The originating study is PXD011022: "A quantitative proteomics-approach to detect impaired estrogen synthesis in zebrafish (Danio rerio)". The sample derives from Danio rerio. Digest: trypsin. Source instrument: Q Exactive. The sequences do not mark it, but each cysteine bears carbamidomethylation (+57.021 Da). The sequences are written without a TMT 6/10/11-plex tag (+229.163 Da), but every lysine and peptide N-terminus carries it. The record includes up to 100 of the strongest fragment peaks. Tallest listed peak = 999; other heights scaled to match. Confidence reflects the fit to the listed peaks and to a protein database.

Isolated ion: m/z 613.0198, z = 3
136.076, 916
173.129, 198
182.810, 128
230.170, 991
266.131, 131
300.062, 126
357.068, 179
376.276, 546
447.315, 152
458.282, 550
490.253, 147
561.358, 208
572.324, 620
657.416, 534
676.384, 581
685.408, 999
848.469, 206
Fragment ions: {"y1": 376.276, "y2": 447.315, "y3": 561.358, "y4": 676.384, "b2": 458.282, "b4": 572.324, "b5": 685.408, "b6": 848.469, "a5": 657.416, "imm(Y)": 136.076, "cleaved tag": 230.170}
Putative peptide: IN[+0.9840]GGIYLSIDNAK - 50% / LN[+0.9840]GGIYLSIDNAK - 50%